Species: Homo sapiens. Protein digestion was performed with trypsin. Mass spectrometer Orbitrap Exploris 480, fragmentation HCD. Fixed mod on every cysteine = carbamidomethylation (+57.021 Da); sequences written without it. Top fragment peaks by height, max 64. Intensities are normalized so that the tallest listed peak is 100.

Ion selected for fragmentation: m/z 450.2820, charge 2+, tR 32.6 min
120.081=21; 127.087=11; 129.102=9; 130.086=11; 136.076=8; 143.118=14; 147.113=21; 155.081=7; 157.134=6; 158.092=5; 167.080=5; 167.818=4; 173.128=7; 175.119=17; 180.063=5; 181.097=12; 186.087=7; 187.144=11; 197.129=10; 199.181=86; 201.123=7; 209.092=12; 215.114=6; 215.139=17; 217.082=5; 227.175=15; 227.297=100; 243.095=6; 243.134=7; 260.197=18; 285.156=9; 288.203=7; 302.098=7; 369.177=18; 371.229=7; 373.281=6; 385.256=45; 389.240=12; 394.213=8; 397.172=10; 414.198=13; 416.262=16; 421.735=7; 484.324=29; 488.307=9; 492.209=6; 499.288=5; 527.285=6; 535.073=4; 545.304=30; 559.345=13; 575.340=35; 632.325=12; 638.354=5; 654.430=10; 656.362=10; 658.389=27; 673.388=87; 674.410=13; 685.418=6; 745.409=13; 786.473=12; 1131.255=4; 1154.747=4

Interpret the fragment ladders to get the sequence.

The precursor appears at m/z 450.2820 with charge 2+; its neutral mass is 898.549 Da.

Starting from water plus a proton (19.018), the y series reads from the C-terminus:
y1 147.113: +128.095 = K
y2 260.197: +113.084 = L/I
y3 389.240: +129.043 = E
y4 488.307: +99.067 = V
y5 559.345: +71.038 = A
y6 673.388: +114.043 = N
y7 786.473: +113.085 = L/I
Delta mass, final y ion to intact peptide (MH+): 113.08 = L/I

The assignment is LINAVELK, and calculation gives its mass as 898.549 Da. The steps do not tell L from I, so the letters chosen there are not shown by the ladders.

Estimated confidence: very high, 99%
Ions assigned:
129.102: y1-H2O
130.086: y1-NH3
147.113: y1
199.181: a2
227.175: b2
260.197: y2
285.156: int(NAV)
371.229: y3-H2O
389.240: y3
414.198: int(NAVE)
488.307: y4
559.345: y5
656.362: y6-NH3
673.388: y6
786.473: y7